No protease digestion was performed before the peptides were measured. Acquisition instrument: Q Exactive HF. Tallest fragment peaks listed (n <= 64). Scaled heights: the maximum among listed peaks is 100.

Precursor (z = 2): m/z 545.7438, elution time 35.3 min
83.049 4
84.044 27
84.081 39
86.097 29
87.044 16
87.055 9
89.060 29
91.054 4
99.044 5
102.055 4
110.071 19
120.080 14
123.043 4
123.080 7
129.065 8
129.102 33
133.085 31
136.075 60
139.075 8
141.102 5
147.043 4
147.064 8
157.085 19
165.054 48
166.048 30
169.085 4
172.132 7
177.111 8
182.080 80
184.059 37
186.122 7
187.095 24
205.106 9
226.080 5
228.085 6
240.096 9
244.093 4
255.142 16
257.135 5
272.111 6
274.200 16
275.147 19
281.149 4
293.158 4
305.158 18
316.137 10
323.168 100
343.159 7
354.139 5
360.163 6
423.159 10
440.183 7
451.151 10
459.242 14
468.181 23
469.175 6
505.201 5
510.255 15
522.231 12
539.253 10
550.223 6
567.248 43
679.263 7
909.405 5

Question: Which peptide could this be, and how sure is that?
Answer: [Gln->pyro-Glu]-QQNNVENVY
Certainty: 0.99
Next best: none

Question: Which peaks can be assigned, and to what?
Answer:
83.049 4 ?
84.044 27 a1+
84.081 39 ?
86.097 29 ?
87.044 16 ?
87.055 9 imm N
89.060 29 ?
91.054 4 ?
99.044 5 ?
102.055 4 imm E
110.071 19 ?
120.080 14 ?
123.043 4 ?
123.080 7 ?
129.065 8 ?
129.102 33 ?
133.085 31 ?
136.075 60 imm Y
139.075 8 ?
141.102 5 ?
147.043 4 ?
147.064 8 ?
157.085 19 ?
165.054 48 ?
166.048 30 ?
169.085 4 ?
172.132 7 ?
177.111 8 ?
182.080 80 y1+
184.059 37 ?
186.122 7 ?
187.095 24 ?
205.106 9 ?
226.080 5 ?
228.085 6 ?
240.096 9 b2+
244.093 4 ?
255.142 16 ?
257.135 5 ?
272.111 6 ?
274.200 16 ?
275.147 19 ?
281.149 4 y2+
293.158 4 ?
305.158 18 ?
316.137 10 ?
323.168 100 ?
343.159 7 int(NVE)
354.139 5 b3+
360.163 6 ?
423.159 10 ?
440.183 7 a4+
451.151 10 b4-NH3+
459.242 14 ?
468.181 23 b4+
469.175 6 ?
505.201 5 ?
510.255 15 ?
522.231 12 ?
539.253 10 a5+
550.223 6 b5-NH3+
567.248 43 b5+
679.263 7 b6-NH3+
909.405 5 b8+

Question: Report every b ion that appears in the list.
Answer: b2, b3, b4, b5 and b8.

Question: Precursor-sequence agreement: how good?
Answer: Using the theoretical m/z of 545.7436, one obtains an error of +0.3 ppm.